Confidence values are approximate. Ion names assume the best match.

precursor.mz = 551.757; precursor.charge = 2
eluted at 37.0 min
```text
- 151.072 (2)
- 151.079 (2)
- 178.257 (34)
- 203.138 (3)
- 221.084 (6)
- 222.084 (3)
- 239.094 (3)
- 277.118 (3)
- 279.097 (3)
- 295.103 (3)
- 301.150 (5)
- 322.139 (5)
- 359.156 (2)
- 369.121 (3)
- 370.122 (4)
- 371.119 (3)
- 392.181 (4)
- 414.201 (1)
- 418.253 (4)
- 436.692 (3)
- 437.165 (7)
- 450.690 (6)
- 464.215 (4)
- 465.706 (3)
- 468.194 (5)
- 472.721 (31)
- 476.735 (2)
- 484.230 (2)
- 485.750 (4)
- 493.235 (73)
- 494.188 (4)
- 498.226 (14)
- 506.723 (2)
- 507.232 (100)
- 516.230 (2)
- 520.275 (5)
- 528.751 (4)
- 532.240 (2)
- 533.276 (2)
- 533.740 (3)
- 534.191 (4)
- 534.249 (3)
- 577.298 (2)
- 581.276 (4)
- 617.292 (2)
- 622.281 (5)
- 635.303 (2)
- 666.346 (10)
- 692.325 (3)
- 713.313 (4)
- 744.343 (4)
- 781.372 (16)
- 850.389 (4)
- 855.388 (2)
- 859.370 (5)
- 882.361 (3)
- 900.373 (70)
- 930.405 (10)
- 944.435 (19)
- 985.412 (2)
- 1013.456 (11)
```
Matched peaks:
- 203.138: y2 +IA
- 666.346: y6
- 781.372: y7 +D
- 944.435: y8 +Y
- 472.721: y8(2+)
- 322.139: b3 +SAY
- 437.165: b4 +D
- 494.188: b5 +G
- 622.281: b6 +K
- 900.373: b8 +DY
- 450.690: b8(2+)
- 1013.456: b9 +I
- 507.232: b9(2+)
- 882.361: b8-H2O
- 498.226: b9-H2O(2+)
- 279.097: int(YD)
- 301.150: int(DGK)
- 392.181: int(DYI)
- 464.215: int(YDGK)
- 520.275: int(KDYI)
Possible identities:
1. SAYDGKDYIA (very high, 99%)
Monoisotopic mass: 1101.4979 Da
Intensity explained: 59%
Source protein: HLA class I histocompatibility antigen, C alpha chain (HLA-C, P10321)
Species: Homo sapiens

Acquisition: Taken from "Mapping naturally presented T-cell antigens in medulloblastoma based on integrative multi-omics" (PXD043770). The sample analysed here came from Homo sapiens. Experimental condition: material: brain tumor tissue; clinical group: medulloblastoma; extract: HLA class I immunoprecipitation (W6/32). Protease digestion: not performed. MS2 spectra: CID, acquired on Orbitrap Fusion Lumos.